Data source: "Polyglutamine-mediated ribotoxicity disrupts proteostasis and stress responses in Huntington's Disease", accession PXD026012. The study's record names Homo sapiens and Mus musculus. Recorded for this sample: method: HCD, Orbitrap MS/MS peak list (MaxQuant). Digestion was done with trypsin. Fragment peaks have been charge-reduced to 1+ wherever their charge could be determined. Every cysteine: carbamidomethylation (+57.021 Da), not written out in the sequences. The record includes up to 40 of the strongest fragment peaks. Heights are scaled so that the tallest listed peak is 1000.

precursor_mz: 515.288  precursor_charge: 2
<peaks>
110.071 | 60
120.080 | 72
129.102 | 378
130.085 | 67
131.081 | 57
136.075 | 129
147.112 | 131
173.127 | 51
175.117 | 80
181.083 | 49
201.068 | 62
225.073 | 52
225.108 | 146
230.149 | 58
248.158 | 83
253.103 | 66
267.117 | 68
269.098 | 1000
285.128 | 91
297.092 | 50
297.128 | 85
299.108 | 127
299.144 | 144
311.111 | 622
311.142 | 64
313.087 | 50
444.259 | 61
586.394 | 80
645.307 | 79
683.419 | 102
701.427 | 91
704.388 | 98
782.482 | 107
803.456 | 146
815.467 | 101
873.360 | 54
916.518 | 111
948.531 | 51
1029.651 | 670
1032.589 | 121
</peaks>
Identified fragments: 916.518 -> y8 | 683.419 -> y6-H2O | 815.467 -> y7 | 701.427 -> y6 | 586.394 -> y5 | 175.117 -> y1
Proposed peptide: [+42.0106]-ATNDAVLKR
Assignment confidence: 0.90
Modified residues: acetylation on the N-terminus | Monoisotopic mass: 1028.5615 Da | Organism: Mus musculus | Neutral mass: 1028.561 Da | Order not shown by the fragments: A5-K8